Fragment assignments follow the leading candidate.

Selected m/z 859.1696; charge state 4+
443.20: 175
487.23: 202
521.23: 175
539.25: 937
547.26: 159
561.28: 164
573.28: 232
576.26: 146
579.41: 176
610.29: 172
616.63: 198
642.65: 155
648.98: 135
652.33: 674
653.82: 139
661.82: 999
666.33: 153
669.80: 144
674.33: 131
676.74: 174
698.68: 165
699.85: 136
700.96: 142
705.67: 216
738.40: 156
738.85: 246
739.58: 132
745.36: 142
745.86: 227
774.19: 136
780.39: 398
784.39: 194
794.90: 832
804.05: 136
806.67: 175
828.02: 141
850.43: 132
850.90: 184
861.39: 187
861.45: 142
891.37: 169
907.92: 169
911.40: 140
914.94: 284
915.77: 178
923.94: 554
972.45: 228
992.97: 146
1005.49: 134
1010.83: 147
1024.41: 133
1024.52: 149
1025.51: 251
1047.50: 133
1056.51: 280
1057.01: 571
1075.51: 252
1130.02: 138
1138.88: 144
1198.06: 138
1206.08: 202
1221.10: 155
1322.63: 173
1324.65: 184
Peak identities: y(5)+ at 539.25 | y(6)+ at 652.33 | y(7)+ at 780.39 | y(9)+ at 1024.52 | y(12)+ at 1322.63 | y(12)++ at 661.82 | y(14)++ at 745.86 | b(15)++ at 738.85 | b(18)++ at 923.94 | b(19)++ at 972.45 | b(21)++ at 1056.51 | y(23)-NH3++ at 1206.08 | b(17)-NH3++ at 850.90 | b(18)-H2O++ at 914.94 | b(21)-H2O++ at 1047.50 | b(21)++ M+1 at 1057.01
Shortlist: {"QASTPTSVPHTPQGSIQEPPAPSNPFQLPTQGH": 0.90}
Modifications: none | Elemental formula: C150H229N43O50 | Precursor error: -6.0 ppm | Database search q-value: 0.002 | Cleavage: one end was not made by the enzyme

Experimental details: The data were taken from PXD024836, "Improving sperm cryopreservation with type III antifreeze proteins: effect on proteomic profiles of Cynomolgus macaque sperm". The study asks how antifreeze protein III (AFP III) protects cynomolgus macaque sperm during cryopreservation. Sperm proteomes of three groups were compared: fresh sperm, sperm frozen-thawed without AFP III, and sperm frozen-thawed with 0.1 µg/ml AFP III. Sample details: organism: Macaca fascicularis; material: sperm. Enzyme used for proteolysis: trypsin. The instrument used was timsTOF Pro.